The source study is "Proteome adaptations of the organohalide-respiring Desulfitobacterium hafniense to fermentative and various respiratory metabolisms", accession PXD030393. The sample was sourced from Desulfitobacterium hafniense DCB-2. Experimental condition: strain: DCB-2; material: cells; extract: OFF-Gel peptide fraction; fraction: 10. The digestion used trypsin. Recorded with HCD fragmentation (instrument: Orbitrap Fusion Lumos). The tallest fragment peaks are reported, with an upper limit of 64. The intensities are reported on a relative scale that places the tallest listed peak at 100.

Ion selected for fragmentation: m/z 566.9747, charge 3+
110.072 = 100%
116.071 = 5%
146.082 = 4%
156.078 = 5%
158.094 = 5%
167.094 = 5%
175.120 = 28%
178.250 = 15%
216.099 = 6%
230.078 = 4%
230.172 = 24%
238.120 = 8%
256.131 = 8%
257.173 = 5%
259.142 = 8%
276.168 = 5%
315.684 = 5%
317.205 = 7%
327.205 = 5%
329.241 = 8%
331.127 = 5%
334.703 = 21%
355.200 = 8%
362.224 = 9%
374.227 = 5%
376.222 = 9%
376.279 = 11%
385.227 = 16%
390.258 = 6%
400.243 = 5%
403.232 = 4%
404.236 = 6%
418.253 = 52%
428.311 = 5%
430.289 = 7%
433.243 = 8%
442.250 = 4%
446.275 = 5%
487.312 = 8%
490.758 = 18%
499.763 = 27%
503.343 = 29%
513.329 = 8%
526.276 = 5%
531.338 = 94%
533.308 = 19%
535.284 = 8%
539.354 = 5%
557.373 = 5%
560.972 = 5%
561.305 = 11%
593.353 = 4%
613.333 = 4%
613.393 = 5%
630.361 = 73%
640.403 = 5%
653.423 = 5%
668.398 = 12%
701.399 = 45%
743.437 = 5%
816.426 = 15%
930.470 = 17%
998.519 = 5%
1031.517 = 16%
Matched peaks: y1 +R (175.120) | y2 +T (276.168) | y4 +AV (446.275) | y5 +S (533.308) | y6 +P (630.361) | y6++ (315.684) | y7 +A (701.399) | y8 +D (816.426) | y9 +N (930.470) | y10 +T (1031.517) | b1 +[TMT6plex]-S (317.205) | b2 +T (418.253) | b3 +I (531.338) | b4 +H (668.398) | b4++ (334.703) | b5++ +T (385.227) | b6++ +N (442.250) | b7 +D (998.519) | b7++ (499.763) | b8++ +A (535.284) | y1-NH3 (158.094) | y2-NH3 (259.142) | y6-NH3 (613.333) | b2-H2O (400.243) | b3-H2O (513.329) | b5-H2O++ (376.222) | b6-H2O++ (433.243) | b7-H2O++ (490.758) | b8-H2O++ (526.276) | a2 (390.258) | a3 (503.343) | a4 (640.403) | parent-H2O+++ (560.972) | parent-NH3+++ (561.305) | int. TN (216.099) | int. ND (230.078) | int. APS-H2O (238.120) | int. APS (256.131) | int. TND (331.127) | int. PSAV (355.200) | Imm-H (110.072) | cleaved tag (230.172)
First choice: [TMT6plex]-STIHTNDAPSAVTR (confidence 99%)
PTMs: a TMT 6/10/11-plex tag on the N-terminus | Theoretical neutral mass: 1697.8900 Da | Precursor mass error: +7.2 ppm | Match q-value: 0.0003 | From protein: Type II secretion system protein E (Dhaf_3555, B8FQB2) | Organism: Desulfitobacterium hafniense | Observed mass: 1697.902 Da | Residues the ladder does not order: A11-V12